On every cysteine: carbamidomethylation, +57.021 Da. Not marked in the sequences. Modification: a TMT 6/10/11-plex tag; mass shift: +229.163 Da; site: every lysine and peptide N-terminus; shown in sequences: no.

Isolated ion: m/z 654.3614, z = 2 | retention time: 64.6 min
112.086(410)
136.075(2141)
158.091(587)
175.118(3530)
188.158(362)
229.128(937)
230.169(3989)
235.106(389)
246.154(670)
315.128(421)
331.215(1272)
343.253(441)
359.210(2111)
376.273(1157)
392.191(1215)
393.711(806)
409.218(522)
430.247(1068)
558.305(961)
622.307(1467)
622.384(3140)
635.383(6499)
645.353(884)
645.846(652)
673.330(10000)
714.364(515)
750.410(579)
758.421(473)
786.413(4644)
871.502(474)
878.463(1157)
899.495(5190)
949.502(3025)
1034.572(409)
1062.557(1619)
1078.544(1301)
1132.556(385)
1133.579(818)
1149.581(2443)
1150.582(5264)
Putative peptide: EAQDILYAR (confident, 99%)
PTMs: only the fixed ones
Precursor error: -0.1 ppm
Matched intensity: 75%
Backbone bonds with an ion: 8 of 8
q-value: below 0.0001
Observed mass: 1306.708 Da
Peak identities:
- 175.12: y1
- 246.15: y2
- 409.22: y3
- 635.38: y5
- 750.41: y6
- 878.46: y7
- 949.50: y8
- 359.21: b1
- 430.25: b2
- 558.31: b3
- 673.33: b4
- 786.41: b5
- 899.50: b6
- 1062.56: b7
- 158.09: y1-NH3
- 229.13: y2-NH3
- 392.19: y3-NH3
- 331.22: a1
- 758.42: a5
- 871.50: a6
- 645.35: p-H2O(2+)
- 645.85: p-NH3(2+)
- 235.11: YA internal
- 315.13: AQD internal
- 112.09: imm R-NH3
- 136.08: imm Y
- 230.17: cleaved tag

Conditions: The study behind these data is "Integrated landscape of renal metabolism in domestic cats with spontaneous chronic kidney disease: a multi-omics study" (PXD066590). Source species: Felis catus. Sample conditions: material: kidney cortex. The protein sample was treated with trypsin for digestion. Mass spectrometer: Orbitrap Fusion Lumos.